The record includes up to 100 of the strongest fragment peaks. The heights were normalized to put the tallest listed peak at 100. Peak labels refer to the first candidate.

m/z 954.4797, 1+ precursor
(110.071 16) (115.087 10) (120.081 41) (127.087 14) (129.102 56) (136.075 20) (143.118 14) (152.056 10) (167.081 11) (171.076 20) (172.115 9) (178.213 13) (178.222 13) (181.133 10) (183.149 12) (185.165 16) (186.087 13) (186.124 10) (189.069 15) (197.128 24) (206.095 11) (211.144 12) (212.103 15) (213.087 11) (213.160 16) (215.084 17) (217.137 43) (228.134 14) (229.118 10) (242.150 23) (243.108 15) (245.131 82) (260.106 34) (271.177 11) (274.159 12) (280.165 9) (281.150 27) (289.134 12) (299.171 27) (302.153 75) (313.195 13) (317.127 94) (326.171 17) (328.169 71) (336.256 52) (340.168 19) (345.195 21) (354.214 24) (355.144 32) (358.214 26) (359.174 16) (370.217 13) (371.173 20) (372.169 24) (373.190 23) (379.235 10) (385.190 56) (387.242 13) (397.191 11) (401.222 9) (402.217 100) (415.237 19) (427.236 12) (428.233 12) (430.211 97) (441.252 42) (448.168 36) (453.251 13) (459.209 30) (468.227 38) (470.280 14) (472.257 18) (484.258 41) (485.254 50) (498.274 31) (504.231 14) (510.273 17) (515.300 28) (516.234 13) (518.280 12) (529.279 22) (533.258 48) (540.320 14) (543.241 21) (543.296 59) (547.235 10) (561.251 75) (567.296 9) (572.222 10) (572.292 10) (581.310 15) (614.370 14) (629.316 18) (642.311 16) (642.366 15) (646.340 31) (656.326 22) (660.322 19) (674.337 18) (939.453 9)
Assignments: imm(Y) (136.075) | b3 (260.106) | y2 (281.150) | a4 (289.134) | b4 (317.127) | a5 (402.217) | b5 (430.211) | a6 (533.258) | b6-18 (543.241) | b6 (561.251) | a7 (646.340) | b7-18 (656.326) | b7 (674.337)
Top hit: GAMGIMLVY
Reliability: 98%
Also possible: none found
Chemical formula: C43H71N9O11S2
Intensity explained: 24%
Backbone bonds with an ion: 5 of 8
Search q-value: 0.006

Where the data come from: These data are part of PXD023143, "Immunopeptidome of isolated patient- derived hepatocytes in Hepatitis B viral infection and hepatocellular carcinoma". Organism of origin: Homo sapiens. No protease was used to prepare these peptides. Mass spectrometer: Orbitrap Fusion Lumos. Fragmentation method: HCD.